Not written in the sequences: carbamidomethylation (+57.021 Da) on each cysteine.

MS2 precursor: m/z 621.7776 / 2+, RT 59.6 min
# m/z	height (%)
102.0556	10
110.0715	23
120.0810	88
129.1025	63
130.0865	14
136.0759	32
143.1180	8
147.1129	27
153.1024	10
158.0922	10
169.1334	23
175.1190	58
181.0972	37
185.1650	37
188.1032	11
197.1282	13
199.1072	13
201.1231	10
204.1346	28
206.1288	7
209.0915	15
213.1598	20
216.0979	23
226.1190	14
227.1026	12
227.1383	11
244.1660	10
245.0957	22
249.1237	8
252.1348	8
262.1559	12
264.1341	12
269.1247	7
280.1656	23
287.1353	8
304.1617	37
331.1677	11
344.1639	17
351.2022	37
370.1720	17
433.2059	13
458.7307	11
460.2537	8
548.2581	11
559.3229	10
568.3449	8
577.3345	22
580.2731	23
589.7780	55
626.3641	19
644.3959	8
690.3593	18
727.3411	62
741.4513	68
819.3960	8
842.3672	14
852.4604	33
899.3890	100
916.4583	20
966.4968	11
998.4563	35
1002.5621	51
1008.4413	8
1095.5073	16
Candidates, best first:
- M(+15.99)PVGDFFEER	0.99
Chemical formula: C55H79N13O18S; Mass error: +1.6 ppm; Backbone bonds with an ion: 9 of 9; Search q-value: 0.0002; Protein match: Bromodomain adjacent to zinc finger domain protein 2A (BAZ2A, Q9UIF9); Precursor neutral mass: 1241.541 Da
Fragment ions:
ion	m/z
E immonium	102.06
F immonium	120.08
y1-NH3	158.09
y1	175.12
b2-CH4SO	181.10
b2	245.10
b3-CH4SO	280.17
y2-NH3	287.14
y2	304.16
b3	344.16
y3	433.21
y9++	548.26
y4	580.27
precursor-CH4SO++	589.78
y5	727.34
y6	842.37
y7	899.39
y8	998.46
y9	1095.51

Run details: organism=Homo sapiens. Sample details: strain: VCaP; material: prostate cancer cell line. Proteolytic enzyme: trypsin. Instrument = Q Exactive Plus; fragmentation = HCD.